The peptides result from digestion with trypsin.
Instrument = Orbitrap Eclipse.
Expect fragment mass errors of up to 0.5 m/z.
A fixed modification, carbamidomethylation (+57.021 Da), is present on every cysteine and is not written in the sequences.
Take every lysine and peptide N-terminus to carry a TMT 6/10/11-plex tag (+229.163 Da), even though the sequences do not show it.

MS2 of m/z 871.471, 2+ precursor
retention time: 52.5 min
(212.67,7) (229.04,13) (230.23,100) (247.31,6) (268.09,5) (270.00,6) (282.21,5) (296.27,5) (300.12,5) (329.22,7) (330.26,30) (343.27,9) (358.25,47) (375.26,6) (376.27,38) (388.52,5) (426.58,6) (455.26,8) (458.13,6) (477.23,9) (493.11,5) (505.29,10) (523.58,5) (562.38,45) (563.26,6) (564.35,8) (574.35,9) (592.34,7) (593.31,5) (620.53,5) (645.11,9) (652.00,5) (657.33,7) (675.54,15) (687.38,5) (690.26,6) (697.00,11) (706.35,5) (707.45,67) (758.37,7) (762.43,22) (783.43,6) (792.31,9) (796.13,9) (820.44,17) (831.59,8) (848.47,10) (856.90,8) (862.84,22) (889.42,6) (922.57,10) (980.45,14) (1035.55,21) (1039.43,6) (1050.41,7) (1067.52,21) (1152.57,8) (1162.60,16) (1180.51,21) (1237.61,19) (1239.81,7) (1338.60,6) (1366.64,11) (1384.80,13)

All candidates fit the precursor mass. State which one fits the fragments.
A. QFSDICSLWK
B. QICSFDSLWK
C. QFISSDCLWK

A
Tally of matched b and y ions: 17 for A, 10 for B and 11 for C.

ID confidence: 0.99
Assigned peaks: y1 +K at 376.27, y2 +W at 562.38, y3 +L at 675.54, y4 +S at 762.43, y5 +C at 922.57, y6 +I at 1035.55, y8 +SD at 1237.61, y9 +F at 1384.80, b1 +Q at 358.25, b2 +F at 505.29, b3 +S at 592.34, b4 +D at 707.45, b5 +I at 820.44, b6 +C at 980.45, b7 +S at 1067.52, b8 +L at 1180.51, b9 +W at 1366.64, y3-H2O at 657.33, b3-H2O at 574.35, b4-NH3 at 690.26, b7-NH3 at 1050.41, b8-H2O at 1162.60, a1 at 330.26, a2 at 477.23, a3 at 564.35, a7 at 1039.43, a8 at 1152.57, a9 at 1338.60, y2 13C at 563.26